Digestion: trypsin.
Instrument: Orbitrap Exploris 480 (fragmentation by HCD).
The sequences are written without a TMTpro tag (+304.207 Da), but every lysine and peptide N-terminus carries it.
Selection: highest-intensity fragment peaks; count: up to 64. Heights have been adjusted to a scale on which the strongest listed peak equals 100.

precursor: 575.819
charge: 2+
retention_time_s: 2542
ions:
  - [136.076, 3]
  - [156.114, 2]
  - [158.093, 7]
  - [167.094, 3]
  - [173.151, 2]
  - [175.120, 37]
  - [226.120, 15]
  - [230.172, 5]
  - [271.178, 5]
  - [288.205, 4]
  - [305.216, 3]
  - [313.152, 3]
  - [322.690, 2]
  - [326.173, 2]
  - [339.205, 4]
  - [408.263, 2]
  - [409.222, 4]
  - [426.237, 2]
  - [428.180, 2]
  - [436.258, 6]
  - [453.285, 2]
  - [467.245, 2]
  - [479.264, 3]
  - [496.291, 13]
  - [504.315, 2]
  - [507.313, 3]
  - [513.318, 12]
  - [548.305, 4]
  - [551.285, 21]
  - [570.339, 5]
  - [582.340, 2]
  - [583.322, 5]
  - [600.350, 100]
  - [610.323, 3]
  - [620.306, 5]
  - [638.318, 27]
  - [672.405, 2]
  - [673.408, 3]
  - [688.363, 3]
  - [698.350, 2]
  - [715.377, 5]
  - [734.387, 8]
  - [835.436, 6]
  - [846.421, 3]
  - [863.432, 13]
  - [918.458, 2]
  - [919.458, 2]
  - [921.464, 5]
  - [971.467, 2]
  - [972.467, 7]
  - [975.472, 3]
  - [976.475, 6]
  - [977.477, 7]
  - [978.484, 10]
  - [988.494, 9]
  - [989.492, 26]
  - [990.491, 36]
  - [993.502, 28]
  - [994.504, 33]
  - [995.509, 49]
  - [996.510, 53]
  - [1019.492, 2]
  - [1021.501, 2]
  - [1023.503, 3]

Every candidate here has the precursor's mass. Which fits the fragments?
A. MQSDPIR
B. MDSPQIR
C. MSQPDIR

Best fit: B

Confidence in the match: confident, 99%
Peak annotations:
ion	m/z
y1-NH3	158.093
y1	175.120
internal-PQ	226.120
y2-NH3	271.178
y2	288.205
cleaved tag	305.216
internal-SPQ	313.152
internal-PQI	339.205
a1	408.263
internal-SPQI	426.237
internal-DSPQ	428.180
b1	436.258
y4-NH3	496.291
y4	513.318
b2	551.285
y5-H2O	582.340
y5-NH3	583.322
y5	600.350
a3	610.323
b3-H2O	620.306
b3	638.318
y6-NH3	698.350
y6	715.377
a5	835.436
b5	863.432